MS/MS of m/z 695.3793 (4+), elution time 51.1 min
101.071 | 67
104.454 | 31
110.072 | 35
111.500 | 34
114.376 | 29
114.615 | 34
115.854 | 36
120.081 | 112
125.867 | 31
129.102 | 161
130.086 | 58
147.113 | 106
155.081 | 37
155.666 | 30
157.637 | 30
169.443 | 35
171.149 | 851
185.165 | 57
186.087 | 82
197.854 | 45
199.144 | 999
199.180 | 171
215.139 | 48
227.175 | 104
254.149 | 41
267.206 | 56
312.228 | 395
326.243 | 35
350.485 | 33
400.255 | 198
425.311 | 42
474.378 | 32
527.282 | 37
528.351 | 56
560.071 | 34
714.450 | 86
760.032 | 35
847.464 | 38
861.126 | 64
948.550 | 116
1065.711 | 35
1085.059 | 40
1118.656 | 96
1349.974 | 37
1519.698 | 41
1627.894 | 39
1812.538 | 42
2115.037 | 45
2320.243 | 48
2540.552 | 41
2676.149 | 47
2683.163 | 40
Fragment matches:
101.071 immonium Q
110.072 immonium H
120.081 immonium F
129.102 y1-H2O
130.086 y1-NH3
147.113 y1
155.081 internal-GP
171.149 a2
186.087 internal-GQ
199.144 b2
199.180 internal-IL-CO
227.175 internal-IL
254.149 internal-PGV
312.228 b3
326.243 internal-VIL
400.255 y4
425.311 b4
528.351 y5
714.450 y7
948.550 y9
1085.059 y21^2
1118.656 y11
Possible identities:
#1 VVILGQDPYHGPGQAQGLSFSVKPGVK	probable, 90%
Calculated monoisotopic mass: 2777.4864 Da; Precursor error: +0.6 ppm; Intensity explained: 77%; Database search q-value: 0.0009; Protein: Uracil-DNA glycosylase (ung, P39615); Neutral mass: 2777.488 Da; Stretches of unproven order: G5-Q6, D7-Q16, G17-L18, S19-F20, S21-V22, P24-V26

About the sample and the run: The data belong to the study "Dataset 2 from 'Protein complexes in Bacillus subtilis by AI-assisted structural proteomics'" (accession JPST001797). The sample was obtained from Bacillus subtilis subsp. subtilis str. 168. Sample conditions: strain: 168; material: cell debris (insoluble fraction); treatment: in-cell crosslinking with DSSO; fraction: SCX 7, SEC 7. The peptides come from proteins digested with trypsin. The instrument used was Q Exactive HF.